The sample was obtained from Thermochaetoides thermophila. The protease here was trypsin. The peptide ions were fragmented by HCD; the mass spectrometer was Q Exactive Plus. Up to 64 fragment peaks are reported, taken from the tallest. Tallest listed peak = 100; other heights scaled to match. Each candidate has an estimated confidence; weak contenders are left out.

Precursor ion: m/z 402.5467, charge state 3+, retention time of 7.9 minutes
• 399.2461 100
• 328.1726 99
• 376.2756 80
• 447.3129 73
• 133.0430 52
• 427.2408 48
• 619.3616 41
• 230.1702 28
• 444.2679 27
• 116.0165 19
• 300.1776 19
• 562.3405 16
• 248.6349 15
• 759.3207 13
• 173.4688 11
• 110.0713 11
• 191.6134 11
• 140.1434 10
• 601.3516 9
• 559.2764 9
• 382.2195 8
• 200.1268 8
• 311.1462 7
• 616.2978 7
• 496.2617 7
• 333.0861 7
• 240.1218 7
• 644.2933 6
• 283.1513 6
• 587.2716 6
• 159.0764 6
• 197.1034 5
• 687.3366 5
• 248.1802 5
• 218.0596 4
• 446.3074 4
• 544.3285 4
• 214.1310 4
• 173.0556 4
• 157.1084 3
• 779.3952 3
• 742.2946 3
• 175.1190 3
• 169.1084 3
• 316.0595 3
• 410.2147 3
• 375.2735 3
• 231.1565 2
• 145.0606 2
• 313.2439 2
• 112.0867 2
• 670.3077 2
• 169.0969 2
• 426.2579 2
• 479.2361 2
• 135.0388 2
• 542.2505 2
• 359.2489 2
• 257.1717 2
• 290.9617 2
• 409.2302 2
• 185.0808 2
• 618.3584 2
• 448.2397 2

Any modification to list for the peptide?
Yes, the peptide is modified: carbamidomethylation on C5 and a TMT 6/10/11-plex tag on K9.

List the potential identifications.
RGNVC(+57.02)GDAK(+229.16)
Estimated probability: 0.99

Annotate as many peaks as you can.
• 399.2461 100 a4
• 328.1726 99 b3
• 376.2756 80 y1
• 447.3129 73 y2
• 133.0430 52 immonium C(cam)
• 427.2408 48 b4
• 619.3616 41 y4
• 230.1702 28 tag ion
• 444.2679 27 ?
• 116.0165 19 ?
• 300.1776 19 a3
• 562.3405 16 y3
• 248.6349 15 ?
• 759.3207 13 b7
• 173.4688 11 ?
• 110.0713 11 ?
• 191.6134 11 ?
• 140.1434 10 ?
• 601.3516 9 y4-H2O
• 559.2764 9 a5
• 382.2195 8 ?
• 200.1268 8 ?
• 311.1462 7 b3-NH3
• 616.2978 7 a6
• 496.2617 7 ?
• 333.0861 7 int. C(+57.02)GD
• 240.1218 7 ?
• 644.2933 6 b6
• 283.1513 6 ?
• 587.2716 6 b5
• 159.0764 6 ?
• 197.1034 5 b2-NH3
• 687.3366 5 ?
• 248.1802 5 ?
• 218.0596 4 int. C(+57.02)G
• 446.3074 4 ?
• 544.3285 4 y3-H2O
• 214.1310 4 b2
• 173.0556 4 int. GD
• 157.1084 3 ?
• 779.3952 3 y5
• 742.2946 3 b7-NH3
• 175.1190 3 ?
• 169.1084 3 ?
• 316.0595 3 ?
• 410.2147 3 b4-NH3
• 375.2735 3 ?
• 231.1565 2 ?
• 145.0606 2 int. GD-CO
• 313.2439 2 ?
• 112.0867 2 immonium R-NH3
• 670.3077 2 ?
• 169.0969 2 ?
• 426.2579 2 ?
• 479.2361 2 ?
• 135.0388 2 ?
• 542.2505 2 ?
• 359.2489 2 y1-NH3
• 257.1717 2 ?
• 290.9617 2 ?
• 409.2302 2 b4-H2O
• 185.0808 2 ?
• 618.3584 2 ?
• 448.2397 2 ?